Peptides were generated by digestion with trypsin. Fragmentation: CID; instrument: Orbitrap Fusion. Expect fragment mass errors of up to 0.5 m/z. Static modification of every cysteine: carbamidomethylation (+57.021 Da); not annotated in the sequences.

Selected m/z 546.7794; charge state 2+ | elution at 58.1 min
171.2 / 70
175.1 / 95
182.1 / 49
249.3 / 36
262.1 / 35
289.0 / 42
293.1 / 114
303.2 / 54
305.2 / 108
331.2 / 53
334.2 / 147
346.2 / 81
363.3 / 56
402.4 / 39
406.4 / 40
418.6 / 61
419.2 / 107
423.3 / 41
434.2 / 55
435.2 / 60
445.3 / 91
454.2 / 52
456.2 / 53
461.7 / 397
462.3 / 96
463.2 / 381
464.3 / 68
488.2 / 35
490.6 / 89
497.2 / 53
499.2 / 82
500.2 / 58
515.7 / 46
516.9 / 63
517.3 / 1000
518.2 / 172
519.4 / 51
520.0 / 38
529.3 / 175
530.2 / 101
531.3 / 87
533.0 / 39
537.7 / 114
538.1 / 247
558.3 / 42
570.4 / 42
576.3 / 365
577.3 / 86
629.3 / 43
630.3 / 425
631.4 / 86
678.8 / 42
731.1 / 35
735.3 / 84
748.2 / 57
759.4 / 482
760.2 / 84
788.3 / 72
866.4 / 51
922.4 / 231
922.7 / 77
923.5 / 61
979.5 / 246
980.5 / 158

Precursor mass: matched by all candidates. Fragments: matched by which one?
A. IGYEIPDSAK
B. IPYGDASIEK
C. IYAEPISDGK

Choice A (IGYEIPDSAK).

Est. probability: 99%
What each peak is:
mz,ion
171.2,b2
305.2,y3
334.2,b3
435.2,a4
445.3,b4-H2O
461.7,y8++
463.2,b4
464.3,b4 isotope
499.2,y5-H2O
517.3,y5
518.2,y5 isotope
537.7,precursor-H2O++
558.3,b5-H2O
576.3,b5
577.3,b5 isotope
630.3,y6
631.4,y6 isotope
759.4,y7
788.3,b7
922.4,y8
979.5,y9
980.5,y9 isotope